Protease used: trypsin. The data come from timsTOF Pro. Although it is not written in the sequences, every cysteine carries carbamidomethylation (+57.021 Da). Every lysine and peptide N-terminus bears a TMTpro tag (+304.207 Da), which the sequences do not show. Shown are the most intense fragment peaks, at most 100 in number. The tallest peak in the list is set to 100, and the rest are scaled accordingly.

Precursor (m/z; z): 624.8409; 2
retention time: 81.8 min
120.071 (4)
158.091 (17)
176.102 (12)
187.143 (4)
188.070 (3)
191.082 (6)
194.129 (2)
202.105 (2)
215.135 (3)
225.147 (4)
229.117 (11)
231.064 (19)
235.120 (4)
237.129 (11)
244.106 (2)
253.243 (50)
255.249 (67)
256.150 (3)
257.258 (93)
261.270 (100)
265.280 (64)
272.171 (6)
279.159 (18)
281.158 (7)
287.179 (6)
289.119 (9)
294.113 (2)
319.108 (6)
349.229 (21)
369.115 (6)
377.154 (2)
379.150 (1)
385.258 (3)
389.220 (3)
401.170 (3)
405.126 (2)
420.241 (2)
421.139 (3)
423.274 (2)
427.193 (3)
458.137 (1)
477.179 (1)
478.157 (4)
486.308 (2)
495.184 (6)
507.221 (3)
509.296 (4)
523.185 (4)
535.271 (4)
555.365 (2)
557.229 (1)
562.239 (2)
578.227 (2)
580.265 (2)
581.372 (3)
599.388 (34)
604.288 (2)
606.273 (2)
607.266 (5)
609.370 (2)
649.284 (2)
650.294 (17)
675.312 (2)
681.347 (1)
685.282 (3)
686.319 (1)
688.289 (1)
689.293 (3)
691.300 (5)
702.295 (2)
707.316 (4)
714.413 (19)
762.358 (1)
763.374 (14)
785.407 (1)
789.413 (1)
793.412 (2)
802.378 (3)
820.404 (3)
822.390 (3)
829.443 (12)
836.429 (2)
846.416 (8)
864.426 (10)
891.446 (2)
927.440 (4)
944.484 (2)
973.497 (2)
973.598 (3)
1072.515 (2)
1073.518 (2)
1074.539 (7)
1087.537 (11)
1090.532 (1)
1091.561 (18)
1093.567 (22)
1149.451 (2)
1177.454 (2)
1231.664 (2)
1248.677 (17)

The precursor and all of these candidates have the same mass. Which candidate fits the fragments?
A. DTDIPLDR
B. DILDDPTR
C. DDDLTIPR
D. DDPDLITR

C fits best. The matched b and y ions number 2 for A, 3 for B, 11 for C and 5 for D.

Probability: 99%
Explained peaks: 599.388 [y5], 714.413 [y6], 1248.677 [parent], 158.091 [y1-NH3], 650.294 [b3], 763.374 [b4], 829.443 [y7], 864.426 [b5], 846.416 [b5-H2O], 272.171 [y2], 535.271 [b2], 385.258 [y3], 581.372 [y5-H2O], 420.241 [b1], 486.308 [y4], 836.429 [a5]